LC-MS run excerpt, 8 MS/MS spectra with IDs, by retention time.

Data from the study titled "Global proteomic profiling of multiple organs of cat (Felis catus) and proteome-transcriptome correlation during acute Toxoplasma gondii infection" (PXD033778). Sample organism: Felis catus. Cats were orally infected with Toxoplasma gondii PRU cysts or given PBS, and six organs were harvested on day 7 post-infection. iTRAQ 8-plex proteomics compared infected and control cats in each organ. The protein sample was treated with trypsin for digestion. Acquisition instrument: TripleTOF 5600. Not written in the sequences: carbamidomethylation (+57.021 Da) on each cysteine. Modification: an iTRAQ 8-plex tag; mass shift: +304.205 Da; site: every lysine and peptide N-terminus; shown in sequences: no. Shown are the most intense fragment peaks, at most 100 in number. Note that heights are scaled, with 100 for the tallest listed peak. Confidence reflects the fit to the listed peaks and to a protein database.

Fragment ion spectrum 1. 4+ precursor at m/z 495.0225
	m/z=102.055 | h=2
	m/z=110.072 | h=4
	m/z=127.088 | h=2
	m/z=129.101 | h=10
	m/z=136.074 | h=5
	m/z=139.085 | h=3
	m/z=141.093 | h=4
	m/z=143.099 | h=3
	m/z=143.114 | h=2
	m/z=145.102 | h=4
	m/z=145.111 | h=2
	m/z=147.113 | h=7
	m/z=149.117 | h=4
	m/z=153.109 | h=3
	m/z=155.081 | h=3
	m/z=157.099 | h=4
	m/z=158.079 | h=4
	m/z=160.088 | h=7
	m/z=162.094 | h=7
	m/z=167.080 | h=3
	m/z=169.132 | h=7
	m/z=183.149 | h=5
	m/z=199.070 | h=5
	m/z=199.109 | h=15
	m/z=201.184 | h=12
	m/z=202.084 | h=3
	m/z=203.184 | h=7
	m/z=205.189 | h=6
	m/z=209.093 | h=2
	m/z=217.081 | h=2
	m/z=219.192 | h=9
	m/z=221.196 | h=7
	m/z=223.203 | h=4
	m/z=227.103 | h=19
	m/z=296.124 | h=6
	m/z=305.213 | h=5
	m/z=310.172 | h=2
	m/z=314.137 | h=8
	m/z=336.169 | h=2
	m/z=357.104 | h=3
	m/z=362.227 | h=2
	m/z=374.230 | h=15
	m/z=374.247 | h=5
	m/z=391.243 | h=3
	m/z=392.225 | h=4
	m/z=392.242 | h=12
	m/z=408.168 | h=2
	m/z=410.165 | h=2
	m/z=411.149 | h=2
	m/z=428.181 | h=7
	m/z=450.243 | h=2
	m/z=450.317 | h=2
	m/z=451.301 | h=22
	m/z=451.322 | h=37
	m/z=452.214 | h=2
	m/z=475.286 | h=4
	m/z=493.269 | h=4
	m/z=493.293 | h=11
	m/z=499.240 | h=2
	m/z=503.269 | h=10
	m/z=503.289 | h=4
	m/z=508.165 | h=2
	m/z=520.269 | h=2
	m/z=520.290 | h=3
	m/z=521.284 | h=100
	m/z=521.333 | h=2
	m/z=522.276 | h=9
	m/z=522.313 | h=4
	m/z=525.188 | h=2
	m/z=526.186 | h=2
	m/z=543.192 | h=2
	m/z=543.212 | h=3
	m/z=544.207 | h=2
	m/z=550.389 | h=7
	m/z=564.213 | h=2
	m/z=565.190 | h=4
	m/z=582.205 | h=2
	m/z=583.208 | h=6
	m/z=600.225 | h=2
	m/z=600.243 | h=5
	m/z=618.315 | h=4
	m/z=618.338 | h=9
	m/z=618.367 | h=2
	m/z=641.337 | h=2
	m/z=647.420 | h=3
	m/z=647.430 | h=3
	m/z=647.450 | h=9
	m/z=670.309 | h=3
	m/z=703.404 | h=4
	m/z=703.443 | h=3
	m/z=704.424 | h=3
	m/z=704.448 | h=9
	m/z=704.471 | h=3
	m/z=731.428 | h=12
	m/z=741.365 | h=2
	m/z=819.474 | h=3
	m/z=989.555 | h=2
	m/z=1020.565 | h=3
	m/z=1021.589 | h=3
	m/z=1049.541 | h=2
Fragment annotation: 451.322 -> y1+, 550.389 -> y2+, 647.430 -> y3+, 704.471 -> y4+, 819.474 -> y5+, 1020.565 -> y7+, 392.242 -> b1+, 521.284 -> b2+, 618.338 -> b3+, 731.428 -> b4+, 503.269 -> b2-H2O+, 493.293 -> a2+, 296.124 -> PES-H2O internal, 314.137 -> PES internal, 428.181 -> PESN internal, 600.225 -> PESNDG internal, 102.055 -> immonium E, 305.213 -> tag ion
Candidate peptides: {"SEPIPESNDGPVK": "99%"}
Precursor neutral mass: 1976.061 Da | Order not fixed by the main ion series: P5-E6, S7-N8

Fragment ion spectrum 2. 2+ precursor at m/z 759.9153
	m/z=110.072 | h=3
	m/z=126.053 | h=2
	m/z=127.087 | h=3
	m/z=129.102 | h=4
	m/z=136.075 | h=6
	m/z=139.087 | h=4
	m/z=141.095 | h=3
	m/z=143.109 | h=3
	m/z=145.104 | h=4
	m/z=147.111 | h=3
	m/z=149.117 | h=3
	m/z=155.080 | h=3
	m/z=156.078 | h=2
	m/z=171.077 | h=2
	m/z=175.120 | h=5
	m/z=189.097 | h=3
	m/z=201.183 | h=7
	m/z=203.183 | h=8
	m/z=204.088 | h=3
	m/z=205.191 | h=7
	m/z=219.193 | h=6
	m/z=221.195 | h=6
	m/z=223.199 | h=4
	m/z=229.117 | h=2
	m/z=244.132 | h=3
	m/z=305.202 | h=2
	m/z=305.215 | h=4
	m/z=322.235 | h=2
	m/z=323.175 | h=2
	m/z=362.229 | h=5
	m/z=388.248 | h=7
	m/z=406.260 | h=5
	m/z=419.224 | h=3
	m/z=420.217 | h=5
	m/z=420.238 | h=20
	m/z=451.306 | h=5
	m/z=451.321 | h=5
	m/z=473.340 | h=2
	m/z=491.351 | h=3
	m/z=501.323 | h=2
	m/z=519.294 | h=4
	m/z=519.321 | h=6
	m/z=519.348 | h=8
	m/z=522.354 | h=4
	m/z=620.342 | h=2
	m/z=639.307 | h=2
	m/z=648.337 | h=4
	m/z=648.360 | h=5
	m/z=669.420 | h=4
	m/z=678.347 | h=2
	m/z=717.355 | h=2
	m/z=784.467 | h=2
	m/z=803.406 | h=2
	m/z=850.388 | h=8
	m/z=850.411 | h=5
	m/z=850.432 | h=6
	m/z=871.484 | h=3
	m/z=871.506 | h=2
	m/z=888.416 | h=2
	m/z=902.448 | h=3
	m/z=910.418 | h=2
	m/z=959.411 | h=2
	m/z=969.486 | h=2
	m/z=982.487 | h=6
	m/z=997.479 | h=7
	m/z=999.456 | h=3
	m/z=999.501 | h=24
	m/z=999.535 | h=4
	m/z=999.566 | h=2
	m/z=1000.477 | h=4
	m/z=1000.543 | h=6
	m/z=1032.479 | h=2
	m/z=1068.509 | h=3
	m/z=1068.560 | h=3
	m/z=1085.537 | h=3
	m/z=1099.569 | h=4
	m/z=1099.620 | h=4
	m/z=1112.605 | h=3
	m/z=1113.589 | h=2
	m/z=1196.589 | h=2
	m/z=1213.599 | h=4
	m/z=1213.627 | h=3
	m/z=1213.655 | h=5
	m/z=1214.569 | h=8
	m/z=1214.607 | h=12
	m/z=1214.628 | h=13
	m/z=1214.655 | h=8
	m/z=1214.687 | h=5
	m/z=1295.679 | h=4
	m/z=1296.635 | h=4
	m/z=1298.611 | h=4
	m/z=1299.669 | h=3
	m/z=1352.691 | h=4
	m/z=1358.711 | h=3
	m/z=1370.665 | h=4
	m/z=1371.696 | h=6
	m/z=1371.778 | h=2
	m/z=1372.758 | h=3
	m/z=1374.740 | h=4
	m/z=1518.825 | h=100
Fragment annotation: 451.321 -> y1+, 522.354 -> y2+, 669.420 -> y3+, 871.484 -> y5+, 1000.543 -> y6+, 420.238 -> b1+, 648.360 -> b3+, 850.411 -> b5+, 997.479 -> b6+, 1068.509 -> b7+, 969.486 -> a6+, 1518.825 -> precursor+, 305.215 -> tag ion
Candidate peptides: {"DVESDFAK": "90%"}
Precursor neutral mass: 1517.816 Da | Order not fixed by the main ion series: S4-D5

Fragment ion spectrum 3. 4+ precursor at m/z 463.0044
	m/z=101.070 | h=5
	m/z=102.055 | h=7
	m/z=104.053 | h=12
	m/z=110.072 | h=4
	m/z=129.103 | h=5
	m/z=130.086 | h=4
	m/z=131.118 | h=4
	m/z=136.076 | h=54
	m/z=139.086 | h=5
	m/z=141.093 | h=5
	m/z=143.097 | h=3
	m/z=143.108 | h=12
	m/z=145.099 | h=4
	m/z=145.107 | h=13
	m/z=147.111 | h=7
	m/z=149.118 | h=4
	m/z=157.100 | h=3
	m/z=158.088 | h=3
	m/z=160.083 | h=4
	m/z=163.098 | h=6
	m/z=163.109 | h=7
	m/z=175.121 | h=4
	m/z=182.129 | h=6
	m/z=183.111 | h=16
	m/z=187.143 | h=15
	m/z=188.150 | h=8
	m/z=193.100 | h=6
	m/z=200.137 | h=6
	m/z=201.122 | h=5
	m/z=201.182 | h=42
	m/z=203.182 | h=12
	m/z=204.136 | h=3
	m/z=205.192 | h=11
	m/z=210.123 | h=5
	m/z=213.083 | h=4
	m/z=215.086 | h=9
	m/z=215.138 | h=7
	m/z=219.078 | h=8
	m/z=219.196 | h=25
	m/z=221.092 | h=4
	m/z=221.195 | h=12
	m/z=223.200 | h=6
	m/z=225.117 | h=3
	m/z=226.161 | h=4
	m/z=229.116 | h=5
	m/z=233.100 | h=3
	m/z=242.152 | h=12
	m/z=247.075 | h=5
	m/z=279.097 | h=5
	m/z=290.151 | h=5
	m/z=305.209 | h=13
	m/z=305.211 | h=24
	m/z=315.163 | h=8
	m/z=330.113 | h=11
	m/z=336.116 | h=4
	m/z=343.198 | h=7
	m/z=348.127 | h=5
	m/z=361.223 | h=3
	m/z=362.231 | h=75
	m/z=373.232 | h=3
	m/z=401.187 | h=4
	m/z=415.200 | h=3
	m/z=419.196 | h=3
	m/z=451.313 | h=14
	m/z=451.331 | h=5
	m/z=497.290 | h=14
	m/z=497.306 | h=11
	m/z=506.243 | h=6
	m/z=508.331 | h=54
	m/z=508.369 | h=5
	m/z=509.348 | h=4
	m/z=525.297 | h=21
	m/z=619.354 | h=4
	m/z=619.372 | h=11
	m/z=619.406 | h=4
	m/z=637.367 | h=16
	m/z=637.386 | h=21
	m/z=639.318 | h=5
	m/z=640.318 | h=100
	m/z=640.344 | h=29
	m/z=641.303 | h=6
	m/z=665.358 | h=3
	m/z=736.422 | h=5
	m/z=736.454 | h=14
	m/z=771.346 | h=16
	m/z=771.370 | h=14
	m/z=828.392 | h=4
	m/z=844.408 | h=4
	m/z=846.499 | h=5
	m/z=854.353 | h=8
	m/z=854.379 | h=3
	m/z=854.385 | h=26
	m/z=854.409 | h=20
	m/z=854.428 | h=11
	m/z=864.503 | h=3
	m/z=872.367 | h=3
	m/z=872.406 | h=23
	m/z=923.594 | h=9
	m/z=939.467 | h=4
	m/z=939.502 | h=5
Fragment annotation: 451.313 -> y1+, 226.161 -> y1++, 508.331 -> y2+, 637.386 -> y3+, 736.454 -> y4+, 864.503 -> y5+, 362.231 -> b1+, 525.297 -> b2+, 640.318 -> b3+, 771.370 -> b4+, 872.406 -> b5+, 619.372 -> y3-H2O+, 846.499 -> y5-H2O+, 854.409 -> b5-H2O+, 497.306 -> a2+, 844.408 -> a5+, 187.143 -> TI-CO internal, 201.122 -> VE-CO internal, 215.138 -> TI internal, 219.078 -> DM-CO internal, 229.116 -> VE internal, 247.075 -> DM internal, 279.097 -> YD internal, 343.198 -> TIQ internal, 101.070 -> immonium Q, 102.055 -> immonium E, 104.053 -> immonium M, 136.076 -> immonium Y, 305.211 -> tag ion
Candidate peptides: {"GYDMTIQVEGK": "99%"}
Precursor neutral mass: 1847.988 Da | Order not fixed by the main ion series: none

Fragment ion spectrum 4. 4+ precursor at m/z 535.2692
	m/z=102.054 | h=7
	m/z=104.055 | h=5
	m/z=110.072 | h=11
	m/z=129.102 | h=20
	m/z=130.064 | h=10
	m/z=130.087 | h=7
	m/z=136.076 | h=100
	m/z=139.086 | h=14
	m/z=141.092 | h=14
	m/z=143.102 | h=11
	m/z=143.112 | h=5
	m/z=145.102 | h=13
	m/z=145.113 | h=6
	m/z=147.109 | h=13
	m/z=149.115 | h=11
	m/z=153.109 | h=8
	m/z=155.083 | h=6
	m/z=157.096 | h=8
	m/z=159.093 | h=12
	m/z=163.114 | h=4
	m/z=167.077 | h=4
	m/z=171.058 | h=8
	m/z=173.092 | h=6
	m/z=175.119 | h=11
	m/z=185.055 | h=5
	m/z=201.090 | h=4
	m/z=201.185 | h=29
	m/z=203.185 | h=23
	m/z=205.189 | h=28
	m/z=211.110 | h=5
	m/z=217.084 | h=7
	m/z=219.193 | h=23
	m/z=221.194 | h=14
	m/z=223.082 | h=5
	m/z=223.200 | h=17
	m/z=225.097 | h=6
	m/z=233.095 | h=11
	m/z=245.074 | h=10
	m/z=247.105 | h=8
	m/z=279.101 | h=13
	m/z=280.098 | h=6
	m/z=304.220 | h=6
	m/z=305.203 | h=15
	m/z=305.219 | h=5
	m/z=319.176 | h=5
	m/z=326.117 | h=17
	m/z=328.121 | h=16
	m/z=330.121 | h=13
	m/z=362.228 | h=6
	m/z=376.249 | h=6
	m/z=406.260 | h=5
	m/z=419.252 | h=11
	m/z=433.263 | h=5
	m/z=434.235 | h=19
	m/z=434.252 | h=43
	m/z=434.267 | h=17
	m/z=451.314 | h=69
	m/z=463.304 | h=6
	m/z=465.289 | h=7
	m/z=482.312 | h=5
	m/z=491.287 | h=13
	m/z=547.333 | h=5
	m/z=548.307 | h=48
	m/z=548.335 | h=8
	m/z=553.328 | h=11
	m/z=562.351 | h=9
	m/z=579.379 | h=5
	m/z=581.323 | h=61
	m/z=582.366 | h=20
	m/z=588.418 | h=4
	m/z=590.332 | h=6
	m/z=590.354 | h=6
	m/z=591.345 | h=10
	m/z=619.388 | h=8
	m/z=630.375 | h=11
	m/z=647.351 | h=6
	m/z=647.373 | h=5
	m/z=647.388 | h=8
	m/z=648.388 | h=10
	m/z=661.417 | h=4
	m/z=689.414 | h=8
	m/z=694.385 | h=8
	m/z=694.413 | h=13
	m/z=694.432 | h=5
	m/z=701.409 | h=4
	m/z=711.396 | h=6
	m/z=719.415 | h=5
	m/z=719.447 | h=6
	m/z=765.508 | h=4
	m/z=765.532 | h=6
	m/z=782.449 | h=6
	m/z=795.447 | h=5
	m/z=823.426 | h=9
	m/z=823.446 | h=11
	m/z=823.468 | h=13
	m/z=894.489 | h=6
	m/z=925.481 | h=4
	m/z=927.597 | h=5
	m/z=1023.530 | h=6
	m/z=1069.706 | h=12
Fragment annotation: 451.314 -> y1+, 579.379 -> y2+, 491.287 -> b1+, 548.307 -> b2+, 647.388 -> b3+, 925.481 -> b5+, 562.351 -> y2-NH3+, 463.304 -> a1+, 619.388 -> a3+, 102.054 -> immonium E, 136.076 -> immonium Y, 159.093 -> immonium W
Candidate peptides: {"WGVYDEYNNNQK": "90%"}
Precursor neutral mass: 2137.048 Da | Order not fixed by the main ion series: Y4-D5, E6-N10

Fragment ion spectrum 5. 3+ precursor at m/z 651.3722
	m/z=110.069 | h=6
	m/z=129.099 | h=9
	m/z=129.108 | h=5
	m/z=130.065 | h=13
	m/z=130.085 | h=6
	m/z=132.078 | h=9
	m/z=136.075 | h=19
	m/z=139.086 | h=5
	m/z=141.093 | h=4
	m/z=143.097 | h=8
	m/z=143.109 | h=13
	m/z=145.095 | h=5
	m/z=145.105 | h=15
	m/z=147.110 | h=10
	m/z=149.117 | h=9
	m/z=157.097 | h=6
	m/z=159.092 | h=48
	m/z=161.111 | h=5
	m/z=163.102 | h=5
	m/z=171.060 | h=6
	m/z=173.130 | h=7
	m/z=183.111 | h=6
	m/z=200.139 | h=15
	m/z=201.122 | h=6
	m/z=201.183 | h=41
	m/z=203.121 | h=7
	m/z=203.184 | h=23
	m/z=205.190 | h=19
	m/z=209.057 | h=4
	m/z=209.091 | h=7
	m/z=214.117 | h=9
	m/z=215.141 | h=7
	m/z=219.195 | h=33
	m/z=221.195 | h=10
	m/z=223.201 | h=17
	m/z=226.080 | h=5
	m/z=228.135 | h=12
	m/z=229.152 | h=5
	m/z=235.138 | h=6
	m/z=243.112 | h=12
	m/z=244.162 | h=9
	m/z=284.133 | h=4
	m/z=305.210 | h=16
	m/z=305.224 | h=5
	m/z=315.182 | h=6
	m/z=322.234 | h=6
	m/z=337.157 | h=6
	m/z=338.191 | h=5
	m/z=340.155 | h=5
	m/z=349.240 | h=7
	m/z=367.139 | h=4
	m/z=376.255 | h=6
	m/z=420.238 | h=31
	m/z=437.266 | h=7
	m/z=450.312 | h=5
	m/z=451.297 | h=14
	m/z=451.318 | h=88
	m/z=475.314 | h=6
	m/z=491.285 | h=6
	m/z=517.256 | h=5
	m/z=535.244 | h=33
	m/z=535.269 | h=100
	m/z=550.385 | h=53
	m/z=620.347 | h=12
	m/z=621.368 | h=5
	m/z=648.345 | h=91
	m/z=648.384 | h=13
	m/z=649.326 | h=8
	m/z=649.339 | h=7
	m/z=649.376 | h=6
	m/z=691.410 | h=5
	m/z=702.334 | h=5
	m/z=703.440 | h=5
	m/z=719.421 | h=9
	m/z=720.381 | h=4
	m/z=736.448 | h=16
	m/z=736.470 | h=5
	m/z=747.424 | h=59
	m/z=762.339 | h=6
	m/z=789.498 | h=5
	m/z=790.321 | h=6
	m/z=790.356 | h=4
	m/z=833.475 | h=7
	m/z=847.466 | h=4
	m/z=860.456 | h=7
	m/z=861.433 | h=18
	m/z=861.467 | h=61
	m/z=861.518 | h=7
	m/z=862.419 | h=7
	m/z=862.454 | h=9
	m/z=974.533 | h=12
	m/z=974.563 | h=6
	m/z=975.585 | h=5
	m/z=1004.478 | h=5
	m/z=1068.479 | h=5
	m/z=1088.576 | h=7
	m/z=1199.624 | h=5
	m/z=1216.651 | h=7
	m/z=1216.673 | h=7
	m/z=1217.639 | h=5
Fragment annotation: 451.318 -> y1+, 550.385 -> y2+, 736.470 -> y3+, 420.238 -> b1+, 535.269 -> b2+, 648.345 -> b3+, 747.424 -> b4+, 861.467 -> b5+, 974.533 -> b6+, 1088.576 -> b7+, 1216.651 -> b8+, 517.256 -> b2-H2O+, 1199.624 -> b8-NH3+, 620.347 -> a3+, 719.421 -> a4+, 200.139 -> NI-CO internal, 214.117 -> VN internal, 228.135 -> NI internal, 159.092 -> immonium W, 305.210 -> tag ion
Candidate peptides: {"DDLVNINQWVK": "99%"}
Precursor neutral mass: 1951.095 Da | Order not fixed by the main ion series: none

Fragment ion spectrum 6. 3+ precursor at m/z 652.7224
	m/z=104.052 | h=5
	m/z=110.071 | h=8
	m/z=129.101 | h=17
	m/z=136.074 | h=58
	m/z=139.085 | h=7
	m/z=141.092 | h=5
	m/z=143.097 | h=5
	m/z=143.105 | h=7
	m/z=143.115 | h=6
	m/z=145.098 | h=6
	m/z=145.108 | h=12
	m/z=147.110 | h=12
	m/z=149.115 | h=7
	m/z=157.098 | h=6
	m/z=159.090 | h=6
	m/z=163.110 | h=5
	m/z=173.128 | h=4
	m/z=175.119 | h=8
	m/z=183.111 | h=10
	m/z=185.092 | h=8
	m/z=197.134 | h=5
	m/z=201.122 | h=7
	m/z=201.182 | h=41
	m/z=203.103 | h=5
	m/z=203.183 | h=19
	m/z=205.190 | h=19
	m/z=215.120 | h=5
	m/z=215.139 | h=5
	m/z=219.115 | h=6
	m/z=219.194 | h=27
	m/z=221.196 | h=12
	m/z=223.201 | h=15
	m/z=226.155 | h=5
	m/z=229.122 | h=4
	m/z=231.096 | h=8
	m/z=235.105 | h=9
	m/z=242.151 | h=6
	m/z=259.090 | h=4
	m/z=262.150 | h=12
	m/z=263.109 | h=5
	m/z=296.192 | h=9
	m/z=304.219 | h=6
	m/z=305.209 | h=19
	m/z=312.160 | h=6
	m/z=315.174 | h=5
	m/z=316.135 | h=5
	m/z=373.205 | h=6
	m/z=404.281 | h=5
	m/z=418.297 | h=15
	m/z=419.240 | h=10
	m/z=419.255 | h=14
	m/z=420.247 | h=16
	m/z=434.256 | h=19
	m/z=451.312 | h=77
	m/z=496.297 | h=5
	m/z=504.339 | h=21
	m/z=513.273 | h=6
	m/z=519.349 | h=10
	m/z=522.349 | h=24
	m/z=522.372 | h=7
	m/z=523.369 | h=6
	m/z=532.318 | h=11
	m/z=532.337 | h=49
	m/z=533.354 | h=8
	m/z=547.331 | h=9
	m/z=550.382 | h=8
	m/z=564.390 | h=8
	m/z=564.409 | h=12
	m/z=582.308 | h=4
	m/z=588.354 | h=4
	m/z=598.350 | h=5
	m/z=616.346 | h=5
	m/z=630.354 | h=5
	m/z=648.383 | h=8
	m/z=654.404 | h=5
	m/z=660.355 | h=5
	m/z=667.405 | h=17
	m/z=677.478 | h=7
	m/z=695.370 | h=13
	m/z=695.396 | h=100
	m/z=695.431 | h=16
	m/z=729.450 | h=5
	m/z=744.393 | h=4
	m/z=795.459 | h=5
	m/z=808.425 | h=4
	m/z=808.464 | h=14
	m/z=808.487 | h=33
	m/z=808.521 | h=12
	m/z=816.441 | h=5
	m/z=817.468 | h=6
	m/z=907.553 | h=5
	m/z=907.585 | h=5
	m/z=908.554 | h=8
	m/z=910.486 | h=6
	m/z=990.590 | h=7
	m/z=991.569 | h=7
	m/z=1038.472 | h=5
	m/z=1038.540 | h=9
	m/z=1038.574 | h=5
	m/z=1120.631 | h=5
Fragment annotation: 451.312 -> y1+, 564.409 -> y2+, 677.478 -> y3+, 434.256 -> b1+, 547.331 -> b2+, 648.383 -> b3+, 795.459 -> b4+, 910.486 -> b5+, 1038.540 -> b6+, 519.349 -> a2+
Candidate peptides: {"ELTFDQLQLLK": "90%"}
Precursor neutral mass: 1955.145 Da | Order not fixed by the main ion series: L7-Q8

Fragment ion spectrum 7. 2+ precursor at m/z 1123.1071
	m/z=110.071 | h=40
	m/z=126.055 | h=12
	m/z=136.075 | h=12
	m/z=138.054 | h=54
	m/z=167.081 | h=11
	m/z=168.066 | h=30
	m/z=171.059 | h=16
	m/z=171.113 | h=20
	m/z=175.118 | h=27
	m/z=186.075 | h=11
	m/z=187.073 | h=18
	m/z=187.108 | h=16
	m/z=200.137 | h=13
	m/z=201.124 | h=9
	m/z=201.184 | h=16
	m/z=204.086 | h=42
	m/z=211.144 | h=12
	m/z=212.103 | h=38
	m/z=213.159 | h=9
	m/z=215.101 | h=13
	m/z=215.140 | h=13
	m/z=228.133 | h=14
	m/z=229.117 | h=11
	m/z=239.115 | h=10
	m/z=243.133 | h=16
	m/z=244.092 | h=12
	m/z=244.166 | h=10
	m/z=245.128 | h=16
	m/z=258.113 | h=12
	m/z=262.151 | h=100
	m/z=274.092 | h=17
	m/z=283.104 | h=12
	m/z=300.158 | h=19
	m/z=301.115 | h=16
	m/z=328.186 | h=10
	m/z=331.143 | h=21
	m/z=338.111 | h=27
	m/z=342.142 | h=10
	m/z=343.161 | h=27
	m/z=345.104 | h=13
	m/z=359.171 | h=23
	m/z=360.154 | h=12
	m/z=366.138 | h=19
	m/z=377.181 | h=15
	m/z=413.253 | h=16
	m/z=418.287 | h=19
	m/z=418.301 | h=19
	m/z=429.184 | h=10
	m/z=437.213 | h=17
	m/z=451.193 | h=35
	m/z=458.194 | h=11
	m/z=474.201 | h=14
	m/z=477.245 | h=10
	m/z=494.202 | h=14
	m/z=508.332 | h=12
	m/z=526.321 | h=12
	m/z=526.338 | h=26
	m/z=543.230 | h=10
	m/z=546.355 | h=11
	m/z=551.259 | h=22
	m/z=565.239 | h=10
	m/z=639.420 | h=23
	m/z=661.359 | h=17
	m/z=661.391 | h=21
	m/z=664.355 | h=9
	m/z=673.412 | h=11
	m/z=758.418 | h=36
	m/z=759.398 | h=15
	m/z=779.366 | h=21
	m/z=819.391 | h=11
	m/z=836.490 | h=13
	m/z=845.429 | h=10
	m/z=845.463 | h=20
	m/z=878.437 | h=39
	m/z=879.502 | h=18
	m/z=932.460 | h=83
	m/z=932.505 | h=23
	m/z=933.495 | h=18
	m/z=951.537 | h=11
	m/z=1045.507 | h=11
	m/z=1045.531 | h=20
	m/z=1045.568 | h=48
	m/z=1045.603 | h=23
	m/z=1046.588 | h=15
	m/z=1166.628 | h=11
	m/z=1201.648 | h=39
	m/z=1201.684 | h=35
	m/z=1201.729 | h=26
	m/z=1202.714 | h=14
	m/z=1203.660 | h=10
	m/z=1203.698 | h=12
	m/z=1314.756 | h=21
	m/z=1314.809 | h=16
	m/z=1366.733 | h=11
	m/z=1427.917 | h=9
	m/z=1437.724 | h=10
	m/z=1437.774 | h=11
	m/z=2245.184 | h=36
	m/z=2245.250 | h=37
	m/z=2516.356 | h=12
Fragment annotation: 508.332 -> y2+, 1437.774 -> y11+, 418.301 -> b1+, 546.355 -> b2+, 661.391 -> b3+, 879.502 -> b5+, 1166.628 -> b8+, 1366.733 -> b10+
Candidate peptides: {"LQDFASTVEALEEGK": "90%"}
Precursor neutral mass: 2244.200 Da | Order not fixed by the main ion series: S6-V8, E9-A10, L11-E13, G14-K15

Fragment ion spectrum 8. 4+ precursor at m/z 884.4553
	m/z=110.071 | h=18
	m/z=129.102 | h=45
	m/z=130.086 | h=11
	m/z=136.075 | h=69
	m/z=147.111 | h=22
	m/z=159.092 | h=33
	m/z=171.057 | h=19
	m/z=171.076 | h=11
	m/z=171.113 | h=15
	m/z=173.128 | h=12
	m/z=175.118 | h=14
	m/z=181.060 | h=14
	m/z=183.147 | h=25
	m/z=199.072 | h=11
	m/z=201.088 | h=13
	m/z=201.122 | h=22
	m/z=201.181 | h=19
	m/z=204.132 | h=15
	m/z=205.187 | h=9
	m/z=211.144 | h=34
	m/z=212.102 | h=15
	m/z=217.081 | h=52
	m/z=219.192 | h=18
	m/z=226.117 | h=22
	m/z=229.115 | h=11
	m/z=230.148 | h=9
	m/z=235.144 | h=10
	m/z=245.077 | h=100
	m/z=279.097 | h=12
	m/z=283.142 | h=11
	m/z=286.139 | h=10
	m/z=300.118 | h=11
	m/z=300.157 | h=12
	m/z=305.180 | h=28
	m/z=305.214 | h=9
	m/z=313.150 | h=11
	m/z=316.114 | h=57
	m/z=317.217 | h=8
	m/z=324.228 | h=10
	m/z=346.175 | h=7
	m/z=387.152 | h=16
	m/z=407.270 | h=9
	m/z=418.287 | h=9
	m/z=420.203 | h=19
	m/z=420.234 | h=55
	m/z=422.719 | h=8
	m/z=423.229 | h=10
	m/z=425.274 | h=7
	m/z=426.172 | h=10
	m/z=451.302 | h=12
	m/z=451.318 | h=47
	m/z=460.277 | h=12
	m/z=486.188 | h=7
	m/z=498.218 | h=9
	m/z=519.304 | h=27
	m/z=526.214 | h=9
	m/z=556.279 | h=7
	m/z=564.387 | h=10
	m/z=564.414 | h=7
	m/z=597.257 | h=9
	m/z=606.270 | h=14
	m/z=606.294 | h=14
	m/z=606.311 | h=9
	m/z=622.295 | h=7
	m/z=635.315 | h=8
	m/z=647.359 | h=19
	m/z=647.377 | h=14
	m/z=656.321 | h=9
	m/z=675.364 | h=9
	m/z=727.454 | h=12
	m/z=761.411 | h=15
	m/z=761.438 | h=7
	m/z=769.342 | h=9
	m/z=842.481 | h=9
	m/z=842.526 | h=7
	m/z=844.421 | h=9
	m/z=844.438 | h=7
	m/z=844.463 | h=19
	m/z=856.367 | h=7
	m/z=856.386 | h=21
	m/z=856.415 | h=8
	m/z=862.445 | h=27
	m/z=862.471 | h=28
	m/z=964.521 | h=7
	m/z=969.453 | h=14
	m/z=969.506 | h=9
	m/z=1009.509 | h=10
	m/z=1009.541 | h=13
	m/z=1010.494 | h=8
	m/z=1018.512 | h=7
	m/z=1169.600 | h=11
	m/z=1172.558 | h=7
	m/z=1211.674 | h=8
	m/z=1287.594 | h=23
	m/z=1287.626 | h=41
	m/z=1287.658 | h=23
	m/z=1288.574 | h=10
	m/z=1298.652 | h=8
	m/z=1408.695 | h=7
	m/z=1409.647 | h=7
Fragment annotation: 451.318 -> y1+, 564.387 -> y2+, 727.454 -> y3+, 842.481 -> y4+, 1211.674 -> y8+, 1018.512 -> y16++, 420.234 -> b1+, 519.304 -> b2+, 647.359 -> b3+, 761.411 -> b4+, 862.445 -> b5+, 1172.558 -> b7+, 1287.626 -> b8+, 1009.509 -> y16-H2O++, 844.438 -> b5-H2O+, 286.139 -> EVG internal, 110.071 -> immonium H, 136.075 -> immonium Y
Candidate peptides: {"DVQNTFYDIVAEVGAMEHAQAVDYIK": "90%"}
Precursor neutral mass: 3533.792 Da | Order not fixed by the main ion series: F6-Y7, I9-V10, A11-H18, A19-V22